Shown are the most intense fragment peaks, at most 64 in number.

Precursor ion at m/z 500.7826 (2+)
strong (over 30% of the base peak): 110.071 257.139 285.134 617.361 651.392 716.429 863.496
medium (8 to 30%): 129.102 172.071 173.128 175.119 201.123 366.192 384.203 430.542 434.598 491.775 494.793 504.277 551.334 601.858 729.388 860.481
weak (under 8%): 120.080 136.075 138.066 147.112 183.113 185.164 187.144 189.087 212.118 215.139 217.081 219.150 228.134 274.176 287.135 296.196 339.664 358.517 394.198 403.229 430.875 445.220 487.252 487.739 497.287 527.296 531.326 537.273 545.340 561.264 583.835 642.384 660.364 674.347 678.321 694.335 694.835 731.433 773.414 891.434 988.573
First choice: HFVITVER
Estimated probability: 99%
PTMs: none
Calculated monoisotopic mass: 999.5502 Da
Error: +0.5 ppm
Matched intensity: 64%
From protein: Cytidylate kinase (CLOSTASPAR_05674, C0D8S5)
Precursor neutral mass: 999.551 Da
Stretches of unproven order: V6-E7
Explained peaks:
110.07	immonium H
120.08	immonium F
173.13	int TV-CO
175.12	y1
183.11	int TV-H2O
187.14	int IT-CO
201.12	int TV
215.14	int IT
257.14	a2
285.13	b2
287.14	y2-NH3
366.19	b3-H2O
384.20	b3
403.23	y3
487.25	y4-NH3
491.78	parent-H2O++
497.29	b4
504.28	y4
617.36	y5
716.43	y6
863.50	y7

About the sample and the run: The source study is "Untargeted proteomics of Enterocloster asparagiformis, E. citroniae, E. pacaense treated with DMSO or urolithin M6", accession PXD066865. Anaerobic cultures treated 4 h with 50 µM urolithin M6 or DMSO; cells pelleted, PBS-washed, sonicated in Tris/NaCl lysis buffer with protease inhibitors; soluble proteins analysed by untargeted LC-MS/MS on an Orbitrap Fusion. Sample details: material: cell lysate; treatment: vehicle (DMSO); time: 4 h. The proteins were cleaved with trypsin. Run on Orbitrap Fusion.